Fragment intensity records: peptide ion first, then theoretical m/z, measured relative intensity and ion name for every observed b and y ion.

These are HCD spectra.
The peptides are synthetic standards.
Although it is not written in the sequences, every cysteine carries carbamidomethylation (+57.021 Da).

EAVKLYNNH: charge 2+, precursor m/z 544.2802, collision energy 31
156.077 | 849 "y1+"
201.087 | 769 "b2+"
270.120 | 220 "y2+"
300.155 | 150 "b3+"
384.163 | 270 "y3+"
394.706 | 480 "y6++"
428.250 | 80 "b4+"
444.240 | 460 "y7++"
479.759 | 250 "y8++"
541.334 | 240 "b5+"
547.226 | 789 "y4+"
660.310 | 999 "y5+"
704.398 | 60 "b6+"
788.405 | 619 "y6+"
818.441 | 50 "b7+"
887.473 | 160 "y7+"
932.484 | 140 "b8+"
958.510 | 30 "y8+"

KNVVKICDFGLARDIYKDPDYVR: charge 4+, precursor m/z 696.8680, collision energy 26
175.119 | 166 "y1+"
325.169 | 333 "y5++"
437.251 | 166 "y3+"
609.984 | 166 "y15+++"
649.330 | 999 "y5+"
674.372 | 166 "b17+++"
712.714 | 999 "b18+++"
764.357 | 333 "y6+"
783.407 | 166 "b20+++"
815.086 | 166 "y20+++"
840.939 | 166 "y14++"
848.109 | 333 "y21+++"
886.123 | 666 "y22+++"
914.473 | 166 "y15++"

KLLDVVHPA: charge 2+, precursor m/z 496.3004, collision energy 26
187.108 | 999 "y2+"
242.186 | 90 "b2+"
324.167 | 130 "y3+"
355.270 | 50 "b3+"
403.250 | 100 "b7++"
423.235 | 40 "y4+"
451.777 | 20 "b8++"
470.297 | 50 "b4+"
522.303 | 70 "y5+"
569.366 | 30 "b5+"
637.330 | 110 "y6+"
668.434 | 70 "b6+"
750.414 | 290 "y7+"
805.493 | 360 "b7+"
863.499 | 160 "y8+"

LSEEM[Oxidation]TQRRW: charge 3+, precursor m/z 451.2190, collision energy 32
201.123 | 71 "b2+"
323.183 | 24 "y4++"
361.198 | 48 "y2+"
373.706 | 48 "y5++"
447.224 | 48 "y6++"
511.745 | 143 "y7++"
576.267 | 285 "y8++"
619.783 | 999 "y9++"

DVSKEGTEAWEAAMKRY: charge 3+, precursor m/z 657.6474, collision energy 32
182.081 | 529 "y1+"
215.103 | 320 "b2+"
302.135 | 50 "b3+"
334.681 | 120 "y5++"
338.182 | 130 "y2+"
370.200 | 230 "y6++"
423.696 | 40 "b8++"
434.721 | 80 "y7++"
466.277 | 150 "y3+"
527.761 | 200 "y8++"
552.254 | 100 "b10++"
559.272 | 80 "b5+"
563.279 | 150 "y9++"
597.318 | 410 "y4+"
616.294 | 160 "b6+"
616.775 | 70 "b11++"
668.355 | 569 "y5+"
678.324 | 70 "y11++"
706.835 | 330 "y12++"
717.341 | 60 "b7+"
739.392 | 999 "y6+"
771.356 | 509 "y13++"
835.404 | 160 "y14++"
846.384 | 160 "b8+"
868.435 | 679 "y7+"
878.920 | 410 "y15++"
917.421 | 390 "b9+"
1054.514 | 220 "y8+"
1103.500 | 130 "b10+"
1125.551 | 120 "y9+"

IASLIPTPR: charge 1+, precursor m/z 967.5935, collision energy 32
175.119 | 687 "y1+"
272.160 | 603 "b3+"
385.245 | 999 "b4+"
470.272 | 666 "y4+"
583.356 | 229 "y5+"
696.440 | 229 "y6+"

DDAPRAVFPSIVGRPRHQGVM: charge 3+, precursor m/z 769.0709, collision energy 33
150.058 | 285 "y1+"
231.061 | 856 "b2+"
302.098 | 285 "b3+"
555.252 | 285 "b5+"
568.809 | 143 "y10++"
571.266 | 428 "y5+"
585.301 | 143 "b11++"
625.351 | 285 "y11++"
717.393 | 713 "y13++"
741.397 | 713 "b14++"
790.928 | 856 "y14++"
824.420 | 999 "y7+"
840.462 | 713 "y15++"
867.974 | 428 "b16++"
872.426 | 713 "b8+"
875.980 | 856 "y16++"
1056.511 | 428 "b10+"
1169.595 | 428 "b11+"

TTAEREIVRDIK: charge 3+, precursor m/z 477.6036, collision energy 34
147.113 | 290 "y1+"
203.103 | 110 "b2+"
260.197 | 420 "y2+"
372.242 | 10 "y6++"
375.224 | 10 "y3+"
514.814 | 60 "y8++"
528.793 | 50 "b9++"
531.325 | 10 "y4+"
579.336 | 70 "y9++"
586.307 | 999 "b10++"
614.854 | 839 "y10++"
630.393 | 30 "y5+"
642.849 | 40 "b11++"
665.378 | 519 "y11++"
688.326 | 20 "b6+"
872.520 | 10 "y7+"

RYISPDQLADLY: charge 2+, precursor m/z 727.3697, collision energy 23
182.081 | 120 "y1+"
295.165 | 250 "y2+"
320.172 | 10 "b2+"
410.192 | 60 "y3+"
430.717 | 110 "b7++"
433.256 | 220 "b3+"
481.229 | 50 "y4+"
487.259 | 400 "b8++"
520.288 | 250 "b4+"
522.777 | 280 "b9++"
580.291 | 999 "b10++"
594.313 | 40 "y5+"
636.833 | 320 "b11++"
732.367 | 70 "b6+"
860.426 | 300 "b7+"
934.452 | 60 "y8+"
973.510 | 190 "b8+"
1021.484 | 50 "y9+"
1044.547 | 240 "b9+"
1159.574 | 809 "b10+"
1272.658 | 100 "b11+"

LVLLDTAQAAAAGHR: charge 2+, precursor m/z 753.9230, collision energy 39
175.119 | 709 "y1+"
213.160 | 999 "b2+"
312.178 | 30 "y2+"
326.244 | 290 "b3+"
369.199 | 100 "y3+"
440.236 | 110 "y4+"
511.274 | 160 "y5+"
582.311 | 290 "y6+"
653.348 | 370 "y7+"
781.406 | 330 "y8+"
852.443 | 330 "y9+"
953.491 | 440 "y10+"
1068.518 | 549 "y11+"
1181.602 | 250 "y12+"
1294.686 | 180 "y13+"

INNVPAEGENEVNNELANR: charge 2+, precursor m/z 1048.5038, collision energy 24
175.119 | 60 "y1+"
228.134 | 210 "b2+"
289.162 | 80 "y2+"
342.177 | 829 "b3+"
360.199 | 130 "y3+"
441.246 | 689 "b4+"
473.283 | 90 "y4+"
538.298 | 20 "b5+"
602.326 | 40 "y5+"
609.336 | 30 "b6+"
716.369 | 60 "y6+"
738.378 | 80 "b7+"
795.400 | 10 "b8+"
828.385 | 879 "y15++"
830.411 | 160 "y7+"
877.919 | 90 "y16++"
924.442 | 30 "b9+"
929.480 | 70 "y8+"
934.940 | 40 "y17++"
991.962 | 20 "y18++"
1058.522 | 30 "y9+"
1167.528 | 20 "b11+"
1172.565 | 80 "y10+"
1266.596 | 30 "b12+"
1301.608 | 30 "y11+"
1358.630 | 190 "y12+"
1487.672 | 60 "y13+"
1558.709 | 40 "y14+"
1623.724 | 20 "b15+"
1655.762 | 999 "y15+"
1736.809 | 10 "b16+"
1754.830 | 10 "y16+"

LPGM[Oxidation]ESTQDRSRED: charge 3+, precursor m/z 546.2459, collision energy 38
211.144 | 67 "b2+"
331.664 | 178 "y5++"
453.207 | 22 "y7++"
503.731 | 67 "y8++"
506.221 | 67 "y4+"
547.247 | 378 "y9++"
611.768 | 444 "y10++"
662.322 | 89 "y5+"
685.286 | 244 "y11++"
713.797 | 999 "y12++"
762.323 | 244 "y13++"

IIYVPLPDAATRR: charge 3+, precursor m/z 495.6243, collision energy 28
175.119 | 10 "y1+"
227.175 | 130 "b2+"
287.675 | 20 "y5++"
390.239 | 70 "b3+"
393.714 | 70 "y7++"
498.783 | 619 "y9++"
548.317 | 130 "y10++"
574.342 | 30 "y5+"
629.849 | 999 "y11++"
686.391 | 110 "y12++"
786.422 | 30 "y7+"
996.559 | 20 "y9+"